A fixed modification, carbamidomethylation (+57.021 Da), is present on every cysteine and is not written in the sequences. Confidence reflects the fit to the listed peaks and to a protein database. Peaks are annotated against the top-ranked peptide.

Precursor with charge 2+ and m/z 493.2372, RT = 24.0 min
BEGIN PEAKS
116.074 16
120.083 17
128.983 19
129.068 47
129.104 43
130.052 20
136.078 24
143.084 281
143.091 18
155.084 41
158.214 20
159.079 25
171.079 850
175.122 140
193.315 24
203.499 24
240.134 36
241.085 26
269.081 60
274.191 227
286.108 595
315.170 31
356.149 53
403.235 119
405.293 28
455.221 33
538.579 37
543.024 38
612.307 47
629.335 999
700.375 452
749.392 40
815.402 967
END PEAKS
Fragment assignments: 175.122 [y1] | 274.191 [y2] | 403.235 [y3] | 629.335 [y5] | 315.170 [y5(2+)] | 700.375 [y6] | 815.402 [y7] | 171.079 [b1] | 286.108 [b2] | 612.307 [y5-NH3] | 269.081 [b2-NH3] | 143.084 [a1] | 356.149 [internal-PEE] | 455.221 [internal-PEEV]
Proposed peptide: [Acetyl]-QDAPEEVR
Reliability: almost certain
Other contenders: none close
Mods: acetylation on the N-terminus
Elemental formula: C40H64N12O17
Theoretical neutral mass: 984.4512 Da
Precursor mass error: +8.7 ppm
Cleavages seen: 6 of 7
Protein's organism: Homo sapiens
Order not fixed by the main ion series: P4-E5

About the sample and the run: Source organism: Homo sapiens. Method used for fragmentation: HCD.